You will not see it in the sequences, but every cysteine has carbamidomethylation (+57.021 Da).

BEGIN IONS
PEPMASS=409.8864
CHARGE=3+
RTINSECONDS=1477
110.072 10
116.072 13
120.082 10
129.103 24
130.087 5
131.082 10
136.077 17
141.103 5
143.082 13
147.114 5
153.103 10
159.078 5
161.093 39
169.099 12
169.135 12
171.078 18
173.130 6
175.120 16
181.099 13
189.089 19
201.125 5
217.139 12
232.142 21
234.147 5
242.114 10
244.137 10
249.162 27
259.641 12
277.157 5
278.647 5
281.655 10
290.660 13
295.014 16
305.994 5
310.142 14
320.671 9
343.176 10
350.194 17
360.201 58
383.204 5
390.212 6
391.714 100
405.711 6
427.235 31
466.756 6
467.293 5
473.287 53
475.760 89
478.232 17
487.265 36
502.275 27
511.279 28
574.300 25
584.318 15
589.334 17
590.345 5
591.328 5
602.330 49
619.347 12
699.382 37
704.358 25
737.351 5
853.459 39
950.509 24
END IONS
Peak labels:
175.120	y1
232.142	y2
360.201	y3
473.287	y4
602.330	y5
699.382	y6
350.194	y6++
189.089	b2
343.176	y3-NH3
584.318	y5-H2O
391.714	y7-H2O++
853.459	y8-H2O
427.235	y8-H2O++
950.509	y9-H2O
475.760	y9-H2O++
511.279	y10-H2O++
171.078	b2-H2O
242.114	b3-H2O
737.351	b8-H2O
161.093	a2
131.082	internal SA-CO
141.103	internal AP-CO
159.078	internal SA
169.099	internal AP
Top candidate: TSAPATPEIQGR
How sure: 99%
PTMs: none; Chemical formula: C51H86N16O19; Species: Homo sapiens; Measured neutral mass: 1226.637 Da

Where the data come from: Taxon: Homo sapiens. The proteins had been digested by trypsin. Ions fragmented via HCD.